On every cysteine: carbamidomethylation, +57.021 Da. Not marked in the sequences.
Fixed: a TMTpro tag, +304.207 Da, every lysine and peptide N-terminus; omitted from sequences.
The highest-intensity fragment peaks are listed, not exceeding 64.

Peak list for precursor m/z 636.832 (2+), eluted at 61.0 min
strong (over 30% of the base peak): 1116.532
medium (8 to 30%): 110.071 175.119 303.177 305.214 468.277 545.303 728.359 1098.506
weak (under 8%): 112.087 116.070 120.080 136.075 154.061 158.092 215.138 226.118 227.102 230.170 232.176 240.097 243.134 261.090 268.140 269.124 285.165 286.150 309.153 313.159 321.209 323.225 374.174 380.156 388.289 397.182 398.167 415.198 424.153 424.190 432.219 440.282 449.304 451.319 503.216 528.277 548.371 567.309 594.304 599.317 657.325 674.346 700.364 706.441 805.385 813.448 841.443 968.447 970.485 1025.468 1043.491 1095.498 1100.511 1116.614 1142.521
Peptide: YMELEQR - confident
Modifications: only the fixed ones
Elemental formula: C49[13C]7H90N12[15N]2O17S
Backbone bonds with an ion: 6 of 6
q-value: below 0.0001
From protein: Cytospin-A (Specc1l, Q2KN98)
Protein positions: 489-495
Fragment ions:
- 112.09: immonium R-NH3
- 136.08: immonium Y
- 158.09: y1-NH3
- 175.12: y1
- 285.17: y2-H2O
- 286.15: y2-NH3
- 303.18: y2
- 305.21: cleaved tag
- 374.17: int(MEL)
- 432.22: y3
- 440.28: a1
- 468.28: b1
- 503.22: int(MELE)
- 528.28: y4-NH3
- 545.30: y4
- 599.32: b2
- 657.33: y5-NH3
- 674.35: y5
- 700.36: a3
- 728.36: b3
- 805.39: y6
- 813.45: a4
- 841.44: b4
- 970.49: b5

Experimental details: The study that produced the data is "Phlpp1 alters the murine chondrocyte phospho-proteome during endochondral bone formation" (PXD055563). The biological source of the sample is Mus musculus. The sample: material: chondrocytes; extract: total protein (unenriched); fraction: 09. Digestion protease: trypsin. Recorded on Orbitrap Fusion Lumos.